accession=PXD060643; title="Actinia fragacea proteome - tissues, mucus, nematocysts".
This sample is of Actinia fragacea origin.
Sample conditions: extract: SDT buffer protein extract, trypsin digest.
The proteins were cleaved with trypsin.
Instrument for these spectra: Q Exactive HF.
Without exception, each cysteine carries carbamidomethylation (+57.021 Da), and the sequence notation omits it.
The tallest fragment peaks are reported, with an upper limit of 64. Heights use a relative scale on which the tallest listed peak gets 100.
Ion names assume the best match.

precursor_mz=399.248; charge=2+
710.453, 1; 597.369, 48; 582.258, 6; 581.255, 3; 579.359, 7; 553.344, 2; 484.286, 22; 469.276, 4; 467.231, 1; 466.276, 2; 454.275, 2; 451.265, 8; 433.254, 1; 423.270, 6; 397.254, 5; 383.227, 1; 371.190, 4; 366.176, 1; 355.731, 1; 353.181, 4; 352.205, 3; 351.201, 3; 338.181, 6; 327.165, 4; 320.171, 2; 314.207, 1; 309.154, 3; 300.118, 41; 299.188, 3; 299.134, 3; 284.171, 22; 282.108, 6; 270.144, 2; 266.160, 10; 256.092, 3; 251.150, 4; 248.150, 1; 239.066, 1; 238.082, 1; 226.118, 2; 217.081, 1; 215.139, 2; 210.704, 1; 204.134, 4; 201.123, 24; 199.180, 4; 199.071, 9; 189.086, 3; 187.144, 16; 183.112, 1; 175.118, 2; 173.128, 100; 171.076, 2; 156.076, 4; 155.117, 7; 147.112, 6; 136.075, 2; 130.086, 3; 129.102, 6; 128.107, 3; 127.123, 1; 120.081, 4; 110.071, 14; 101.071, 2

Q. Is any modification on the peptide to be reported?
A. Negative.

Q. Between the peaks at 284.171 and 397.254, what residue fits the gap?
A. The separation is 113.083, consistent with leucine or isoleucine (L/I) at residue mass 113.084.

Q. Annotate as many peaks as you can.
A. 147.112 -> y1 +K, 284.171 -> y2 +H, 397.254 -> y3 +I, 484.286 -> y4 +S, 597.369 -> y5 +L, 299.188 -> y5(2+), 710.453 -> y6 +L, 355.731 -> y6(2+), 201.123 -> b2 +SL, 314.207 -> b3 +L, 129.102 -> y1-H2O, 130.086 -> y1-NH3, 266.160 -> y2-H2O, 466.276 -> y4-H2O, 579.359 -> y5-H2O, 183.112 -> b2-H2O, 383.227 -> b4-H2O, 173.128 -> a2, 251.150 -> int IH, 320.171 -> int SIH-H2O, 338.181 -> int SIH, 451.265 -> int LSIH, 110.071 -> Imm-H

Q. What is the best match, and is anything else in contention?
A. SLLSIHK (fairly confident, 95%)

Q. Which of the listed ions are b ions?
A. b2 and b3.

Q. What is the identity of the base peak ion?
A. At m/z 173.128 the ion is a2, which denotes the first 2 residues (SL), charge 1+, minus CO.

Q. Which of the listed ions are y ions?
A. y1, y2, y3, y4, y5 and y6.